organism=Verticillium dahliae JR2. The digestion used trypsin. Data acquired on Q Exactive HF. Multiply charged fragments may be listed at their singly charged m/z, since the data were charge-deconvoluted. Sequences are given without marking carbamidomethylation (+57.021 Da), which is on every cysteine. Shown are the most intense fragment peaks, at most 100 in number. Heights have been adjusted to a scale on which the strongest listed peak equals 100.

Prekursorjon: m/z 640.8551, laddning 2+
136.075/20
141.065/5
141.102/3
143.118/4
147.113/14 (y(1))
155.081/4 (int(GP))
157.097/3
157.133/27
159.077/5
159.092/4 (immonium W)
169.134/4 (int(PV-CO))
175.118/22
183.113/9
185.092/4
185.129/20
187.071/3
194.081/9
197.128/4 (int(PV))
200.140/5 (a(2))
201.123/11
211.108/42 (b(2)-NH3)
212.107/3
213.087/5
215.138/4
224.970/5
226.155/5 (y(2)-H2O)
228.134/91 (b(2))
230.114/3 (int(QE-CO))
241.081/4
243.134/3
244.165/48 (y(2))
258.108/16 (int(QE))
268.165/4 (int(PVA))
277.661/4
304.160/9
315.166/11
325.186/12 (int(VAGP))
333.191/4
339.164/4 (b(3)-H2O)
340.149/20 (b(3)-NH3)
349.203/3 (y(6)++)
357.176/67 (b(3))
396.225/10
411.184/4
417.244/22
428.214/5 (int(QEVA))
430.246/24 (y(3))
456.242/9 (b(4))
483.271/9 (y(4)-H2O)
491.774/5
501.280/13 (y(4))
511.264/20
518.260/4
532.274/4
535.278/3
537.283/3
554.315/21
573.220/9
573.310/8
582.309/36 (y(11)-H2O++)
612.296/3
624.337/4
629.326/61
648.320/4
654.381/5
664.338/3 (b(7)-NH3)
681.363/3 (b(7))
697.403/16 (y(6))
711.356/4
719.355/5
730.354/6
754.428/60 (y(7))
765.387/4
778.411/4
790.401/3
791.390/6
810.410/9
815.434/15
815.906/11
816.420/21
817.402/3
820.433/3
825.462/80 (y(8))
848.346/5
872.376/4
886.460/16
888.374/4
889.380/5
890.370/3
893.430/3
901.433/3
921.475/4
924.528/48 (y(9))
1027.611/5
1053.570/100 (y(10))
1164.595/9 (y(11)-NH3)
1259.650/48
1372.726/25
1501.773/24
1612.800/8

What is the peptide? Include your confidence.
VQEVAGPVAWPK
Probability correct: 0.99

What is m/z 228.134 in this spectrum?
Peak m/z 228.134 -> b(2): the first 2 residues (VQ), charge 1+.

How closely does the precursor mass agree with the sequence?
The calculated m/z comes out at 640.8535, for an error of +2.5 ppm.